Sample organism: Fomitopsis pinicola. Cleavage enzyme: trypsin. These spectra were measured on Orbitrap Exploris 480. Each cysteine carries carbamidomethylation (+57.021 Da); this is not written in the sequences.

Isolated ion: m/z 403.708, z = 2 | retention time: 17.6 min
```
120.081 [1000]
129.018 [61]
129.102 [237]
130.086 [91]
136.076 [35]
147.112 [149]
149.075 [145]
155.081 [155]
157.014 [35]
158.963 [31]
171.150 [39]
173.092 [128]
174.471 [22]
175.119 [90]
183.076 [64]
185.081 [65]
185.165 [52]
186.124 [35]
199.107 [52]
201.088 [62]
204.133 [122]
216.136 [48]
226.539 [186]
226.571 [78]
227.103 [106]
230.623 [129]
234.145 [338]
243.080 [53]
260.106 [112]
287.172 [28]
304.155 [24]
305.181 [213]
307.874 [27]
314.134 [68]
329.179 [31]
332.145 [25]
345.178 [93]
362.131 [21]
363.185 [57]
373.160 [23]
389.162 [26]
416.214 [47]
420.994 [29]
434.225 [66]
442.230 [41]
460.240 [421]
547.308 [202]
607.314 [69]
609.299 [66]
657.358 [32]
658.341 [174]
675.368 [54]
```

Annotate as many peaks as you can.
129.102  y1-18
130.086  y1-17
147.112  y1
186.124  y2-18
204.133  y2
243.080  b2-17
260.106  b2
287.172  y3-18
305.181  y3
329.179  y6-18^2
416.214  y4-18
434.225  y4
547.308  y5
657.358  y6-18
658.341  y6-17
675.368  y6

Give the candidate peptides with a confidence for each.
MQLETGK - 0.99

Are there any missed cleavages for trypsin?
The peptide contains none.

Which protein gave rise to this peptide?
Mitochondrial carrier (DAEQUDRAFT_731842, A0A165M174, Daedalea quercina), residues 39 to 45; number of other genes with the same peptide: 1.

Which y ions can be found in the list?
y1, y2, y3, y4, y5 and y6.